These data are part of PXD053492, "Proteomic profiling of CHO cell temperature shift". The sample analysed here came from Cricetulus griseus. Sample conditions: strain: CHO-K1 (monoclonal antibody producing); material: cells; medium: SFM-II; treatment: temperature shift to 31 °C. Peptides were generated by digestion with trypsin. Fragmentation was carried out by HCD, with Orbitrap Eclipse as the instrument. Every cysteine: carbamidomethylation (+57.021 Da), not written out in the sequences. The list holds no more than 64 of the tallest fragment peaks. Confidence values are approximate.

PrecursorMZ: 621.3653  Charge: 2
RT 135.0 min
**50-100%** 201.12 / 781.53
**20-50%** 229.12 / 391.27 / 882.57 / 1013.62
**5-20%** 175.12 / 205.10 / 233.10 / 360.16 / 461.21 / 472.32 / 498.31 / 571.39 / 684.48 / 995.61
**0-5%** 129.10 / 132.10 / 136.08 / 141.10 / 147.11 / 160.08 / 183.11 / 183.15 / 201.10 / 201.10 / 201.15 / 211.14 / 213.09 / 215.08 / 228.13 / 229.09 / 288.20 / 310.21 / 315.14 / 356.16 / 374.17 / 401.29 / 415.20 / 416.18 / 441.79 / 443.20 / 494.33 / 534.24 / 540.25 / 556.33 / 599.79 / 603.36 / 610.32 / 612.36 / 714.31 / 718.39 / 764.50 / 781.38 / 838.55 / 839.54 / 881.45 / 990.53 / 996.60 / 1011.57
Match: DIMTPLVALLR
Conf.: very high
Chemical formula: C56H100N14O15S
Cleavages seen: 9 of 10
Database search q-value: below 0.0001
Order taken from the database: D1-I2
Identified fragments:
y(1): 175.12
y(2): 288.20
y(3): 401.29
y(4): 472.32
y(5): 571.39
y(6): 684.48
y(7): 781.53
y(7)++: 391.27
y(8): 882.57
y(8)++: 441.79
y(9): 1013.62
b(2): 229.12
b(3): 360.16
b(4): 461.21
y(7)-NH3: 764.50
y(9)-H2O: 995.61
y(9)-NH3: 996.60
y(9)-H2O++: 498.31
b(4)-H2O: 443.20
a(2): 201.12
precursor-H2O++: 612.36
int. PL-CO: 183.15
int. MT-CO: 205.10
int. PL: 211.14
int. MT-H2O: 215.08
int. MT: 233.10
int. PLV: 310.21
int. PLVAL: 494.33